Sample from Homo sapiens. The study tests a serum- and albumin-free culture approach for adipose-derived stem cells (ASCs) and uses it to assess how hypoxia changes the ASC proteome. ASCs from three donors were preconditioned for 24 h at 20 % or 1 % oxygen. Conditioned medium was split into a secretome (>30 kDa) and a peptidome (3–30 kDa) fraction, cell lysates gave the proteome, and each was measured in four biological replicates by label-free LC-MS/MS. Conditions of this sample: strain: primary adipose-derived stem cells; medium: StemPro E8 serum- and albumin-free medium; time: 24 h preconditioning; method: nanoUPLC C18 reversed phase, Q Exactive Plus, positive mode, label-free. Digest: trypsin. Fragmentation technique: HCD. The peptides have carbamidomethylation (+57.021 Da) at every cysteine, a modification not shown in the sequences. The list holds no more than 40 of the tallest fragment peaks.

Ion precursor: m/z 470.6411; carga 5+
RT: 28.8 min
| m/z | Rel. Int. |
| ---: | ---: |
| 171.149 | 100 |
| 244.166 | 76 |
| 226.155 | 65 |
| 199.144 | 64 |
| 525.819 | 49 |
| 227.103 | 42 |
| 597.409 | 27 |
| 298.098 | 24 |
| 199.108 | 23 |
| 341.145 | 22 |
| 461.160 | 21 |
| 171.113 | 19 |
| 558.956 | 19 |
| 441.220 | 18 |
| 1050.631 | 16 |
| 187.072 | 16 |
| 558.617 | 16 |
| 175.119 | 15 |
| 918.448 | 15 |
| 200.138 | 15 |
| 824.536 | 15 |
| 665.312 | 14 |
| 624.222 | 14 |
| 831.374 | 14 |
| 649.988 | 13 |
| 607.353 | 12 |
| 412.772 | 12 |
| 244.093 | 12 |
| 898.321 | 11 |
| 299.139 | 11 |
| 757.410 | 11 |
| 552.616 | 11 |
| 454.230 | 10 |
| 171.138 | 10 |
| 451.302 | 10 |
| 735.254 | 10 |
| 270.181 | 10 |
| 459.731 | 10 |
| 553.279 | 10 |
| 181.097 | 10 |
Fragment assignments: 244.17 (y2); 597.41 (y5); 824.54 (y7); 412.77 (y7²⁺); 1050.63 (y9); 525.82 (y9²⁺); 607.35 (y10²⁺); 757.41 (y12²⁺); 558.62 (y13³⁺); 199.14 (b2); 270.18 (b3); 226.16 (y2-H2O); 451.30 (y4-H2O); 171.15 (a2); 171.11 (internal VA); 187.07 (internal AD); 199.11 (internal PE-CO); 227.10 (internal PE); 244.09 (internal DQ); 298.10 (internal CH); 341.15 (internal PEN); 454.23 (internal PENI); 461.16 (internal YCH); 624.22 (internal YCHY); 558.96 (y13³⁺ 13C)
Shortlist: {"VVADQYCHYYPENIKPKPK": "firm, 99%"}
Mods: only the fixed ones; Elemental formula: C108H161N27O30S; Theoretical neutral mass: 2348.1623 Da; Precursor error: +2.9 ppm; Explained intensity: 79%; Bonds covered: 9 of 18; Protein's organism: Homo sapiens; Residues whose order the peaks leave open: D4-Y6, H8-Y9, P11-E12, N13-I14, K15-K17, P18-K19